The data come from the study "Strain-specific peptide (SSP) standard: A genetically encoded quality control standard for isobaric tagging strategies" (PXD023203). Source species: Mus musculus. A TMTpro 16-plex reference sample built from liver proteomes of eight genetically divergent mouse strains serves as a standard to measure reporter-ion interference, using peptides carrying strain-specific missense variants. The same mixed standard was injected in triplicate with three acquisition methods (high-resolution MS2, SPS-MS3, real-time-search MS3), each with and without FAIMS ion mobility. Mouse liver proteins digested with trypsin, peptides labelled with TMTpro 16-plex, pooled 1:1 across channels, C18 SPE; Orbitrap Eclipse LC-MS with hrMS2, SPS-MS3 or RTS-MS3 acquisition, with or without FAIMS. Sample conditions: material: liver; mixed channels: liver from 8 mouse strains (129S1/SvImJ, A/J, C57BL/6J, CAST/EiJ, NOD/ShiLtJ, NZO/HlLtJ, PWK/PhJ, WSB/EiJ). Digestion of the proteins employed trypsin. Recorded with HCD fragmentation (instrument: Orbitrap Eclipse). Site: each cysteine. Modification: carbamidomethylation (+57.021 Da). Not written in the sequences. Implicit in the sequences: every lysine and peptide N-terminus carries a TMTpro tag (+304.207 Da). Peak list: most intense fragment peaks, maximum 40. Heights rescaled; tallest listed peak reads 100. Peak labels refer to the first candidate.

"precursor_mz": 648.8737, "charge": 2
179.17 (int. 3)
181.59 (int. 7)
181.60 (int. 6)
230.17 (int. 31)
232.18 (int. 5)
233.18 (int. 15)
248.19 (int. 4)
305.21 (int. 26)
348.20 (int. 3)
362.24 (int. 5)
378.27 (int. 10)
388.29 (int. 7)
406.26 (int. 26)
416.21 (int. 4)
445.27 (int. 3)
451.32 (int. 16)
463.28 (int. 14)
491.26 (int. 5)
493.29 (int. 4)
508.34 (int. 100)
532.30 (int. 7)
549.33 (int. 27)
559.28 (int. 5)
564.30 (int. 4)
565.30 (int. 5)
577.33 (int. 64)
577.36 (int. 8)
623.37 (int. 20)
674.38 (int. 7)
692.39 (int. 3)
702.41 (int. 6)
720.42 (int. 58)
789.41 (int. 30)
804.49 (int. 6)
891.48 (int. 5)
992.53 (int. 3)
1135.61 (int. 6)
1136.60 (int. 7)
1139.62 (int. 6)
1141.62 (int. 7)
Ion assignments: 305.21 cleaved tag, 378.27 a1, 406.26 b1, 445.27 b2-H2O, 451.32 y1, 463.28 b2, 508.34 y2, 549.33 a3, 577.33 b3, 623.37 y3, 674.38 b4, 702.41 y4-H2O, 720.42 y4, 789.41 b5, 891.48 y6
Top hit: TGNPN[Deamidated]GK [0.99]
Modified residues: deamidation on N5
Error: -0.2 ppm
Share of listed intensity explained: 71%
Cleavages seen: 6 of 6
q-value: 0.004
Measured neutral mass: 1295.733 Da